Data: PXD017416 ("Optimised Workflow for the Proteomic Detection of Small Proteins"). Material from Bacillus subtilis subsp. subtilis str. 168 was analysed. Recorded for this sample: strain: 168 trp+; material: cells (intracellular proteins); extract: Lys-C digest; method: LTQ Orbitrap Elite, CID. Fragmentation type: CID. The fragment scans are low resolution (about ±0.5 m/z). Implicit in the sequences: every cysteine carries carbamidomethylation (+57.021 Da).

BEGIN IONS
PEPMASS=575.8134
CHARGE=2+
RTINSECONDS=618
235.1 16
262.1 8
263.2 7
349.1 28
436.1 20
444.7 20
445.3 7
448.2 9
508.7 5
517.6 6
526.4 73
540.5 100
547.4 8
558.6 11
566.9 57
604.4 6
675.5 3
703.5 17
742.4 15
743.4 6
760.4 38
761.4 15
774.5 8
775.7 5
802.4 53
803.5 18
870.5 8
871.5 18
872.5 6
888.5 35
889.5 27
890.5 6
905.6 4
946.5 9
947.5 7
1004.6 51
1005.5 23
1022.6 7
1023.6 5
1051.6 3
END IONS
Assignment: VYQGRVVSDK, probability 99%
Monoisotopic mass: 1149.6142 Da | Mass error: -1.7 ppm | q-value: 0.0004 | Observed mass: 1149.612 Da
Peak labels: a2 235.1; y2 262.1; b2 263.2; y3 349.1; b4 or y4 448.2; y9²⁺ 526.4; y5 547.4; precursor-H2O²⁺ 566.9; b5 604.4; a6 675.5; y6 or b6 703.5; y7-H2O 742.4; y7 760.4; y7 iso1 761.4; a7 774.5; b7 802.4; b7 iso1 803.5; y8-H2O 870.5; b8-H2O or y8-NH3 871.5; y8 888.5; b8 889.5; b8 iso1 890.5; b9 1004.6; b9 iso1 1005.5; y9 1051.6